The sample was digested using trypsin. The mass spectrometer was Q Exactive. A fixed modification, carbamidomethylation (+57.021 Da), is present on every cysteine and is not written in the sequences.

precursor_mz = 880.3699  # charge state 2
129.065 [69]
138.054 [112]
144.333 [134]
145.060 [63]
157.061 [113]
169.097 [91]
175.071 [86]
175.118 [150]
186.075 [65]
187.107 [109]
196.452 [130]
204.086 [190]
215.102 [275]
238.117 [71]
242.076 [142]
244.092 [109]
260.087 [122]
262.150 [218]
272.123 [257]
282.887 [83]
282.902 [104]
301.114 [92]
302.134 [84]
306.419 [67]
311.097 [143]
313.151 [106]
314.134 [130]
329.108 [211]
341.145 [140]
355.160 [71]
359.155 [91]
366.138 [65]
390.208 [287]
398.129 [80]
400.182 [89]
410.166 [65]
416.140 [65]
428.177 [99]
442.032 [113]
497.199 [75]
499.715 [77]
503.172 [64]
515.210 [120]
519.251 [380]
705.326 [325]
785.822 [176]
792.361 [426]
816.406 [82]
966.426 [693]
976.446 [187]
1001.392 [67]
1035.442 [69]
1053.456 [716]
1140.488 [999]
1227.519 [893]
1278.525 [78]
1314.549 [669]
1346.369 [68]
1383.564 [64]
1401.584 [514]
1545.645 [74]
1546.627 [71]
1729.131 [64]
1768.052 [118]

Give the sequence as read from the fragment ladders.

At charge 2+, a precursor m/z of 880.3699 gives a neutral mass of 1758.725 Da.

y ladder as read from the C-terminus, with water plus a proton (19.018) as the base:
y1 175.118: +156.100 = R
y2 262.150: +87.032 = S
y3 390.208: +128.058 = Q
y4 519.251: +129.043 = E
y5 705.326: +186.075 = W
y6 792.361: +87.035 = S
y8 966.426: +174.065 = a gap consistent with S + S
y9 1053.456: +87.030 = S
y10 1140.488: +87.032 = S
y11 1227.519: +87.031 = S
y12 1314.549: +87.030 = S
y13 1401.584: +87.035 = S
y15 1545.645: +144.061 = a gap that could be G + S
Remainder from the last y ion to MH+: 214.09 = a gap that could be D + V

b ladder, starting at 1.007 for a proton, read from the N-terminus:
b2 215.102: +214.095 = a gap that could be D + V
b3 272.123: +57.021 = G
b4 359.155: +87.032 = S

Result: [gap 214.095]GSSSSSS[gap 174.065]SWEQSR, incomplete where a mass is shown.

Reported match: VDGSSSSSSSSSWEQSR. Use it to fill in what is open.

VD weighs 214.095, for the gap of 214.095.
SS weighs 174.064, for the gap of 174.065.
The whole peptide comes to 1758.729 Da, against 1758.725 measured.

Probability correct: 99%
Fragment assignments: 175.118 = y1+ | 262.150 = y2+ | 390.208 = y3+ | 519.251 = y4+ | 705.326 = y5+ | 792.361 = y6+ | 966.426 = y8+ | 1053.456 = y9+ | 1140.488 = y10+ | 1227.519 = y11+ | 1314.549 = y12+ | 1401.584 = y13+ | 1545.645 = y15+ | 215.102 = b2+ | 272.123 = b3+ | 359.155 = b4+ | 1035.442 = y9-H2O+ | 1383.564 = y13-H2O+ | 341.145 = b4-H2O+ | 428.177 = b5-H2O+ | 515.210 = b6-H2O+ | 187.107 = a2+ | 145.060 = int GS | 157.061 = int SS-H2O | 175.071 = int SS | 242.076 = int DGS-H2O | 260.087 = int DGS